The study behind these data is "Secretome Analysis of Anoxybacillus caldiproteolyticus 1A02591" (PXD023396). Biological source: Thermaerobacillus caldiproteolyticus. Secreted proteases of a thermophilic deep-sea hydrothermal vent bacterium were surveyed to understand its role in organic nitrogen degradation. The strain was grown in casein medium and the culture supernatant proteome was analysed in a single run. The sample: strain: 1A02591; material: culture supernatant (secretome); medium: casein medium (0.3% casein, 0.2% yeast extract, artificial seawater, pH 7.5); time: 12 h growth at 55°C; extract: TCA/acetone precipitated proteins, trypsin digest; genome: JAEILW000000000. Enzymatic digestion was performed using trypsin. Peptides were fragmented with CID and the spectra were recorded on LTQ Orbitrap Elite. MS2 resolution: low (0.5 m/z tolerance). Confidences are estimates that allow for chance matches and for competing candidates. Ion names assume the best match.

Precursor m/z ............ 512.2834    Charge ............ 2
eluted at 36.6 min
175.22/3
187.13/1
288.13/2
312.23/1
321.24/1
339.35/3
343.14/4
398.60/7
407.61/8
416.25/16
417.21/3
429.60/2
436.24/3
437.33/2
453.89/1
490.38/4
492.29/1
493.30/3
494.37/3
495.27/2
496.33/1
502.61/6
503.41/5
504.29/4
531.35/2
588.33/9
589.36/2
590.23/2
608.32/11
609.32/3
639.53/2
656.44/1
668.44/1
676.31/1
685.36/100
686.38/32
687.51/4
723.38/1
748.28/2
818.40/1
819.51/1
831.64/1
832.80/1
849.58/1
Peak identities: 175.22 y1, 339.35 b3, 343.14 y6++, 407.61 y7++, 416.25 y3, 417.21 y3 isotope, 436.24 b4, 493.30 b5, 588.33 y5, 589.36 y5 isotope, 590.23 b6-H2O, 608.32 b6, 609.32 b6 isotope, 685.36 y6, 686.38 y6 isotope
Hits:
1. [Gln->pyro-Glu]-QVKPGDQLR 99%
Chemical formula: C44H74N14O14
Calculated monoisotopic mass: 1022.5509 Da
Mass error: +1.3 ppm
Intensity explained: 76%
Taxon: Thermaerobacillus caldiproteolyticus
Order taken from the database: Q1-V2, Q7-L8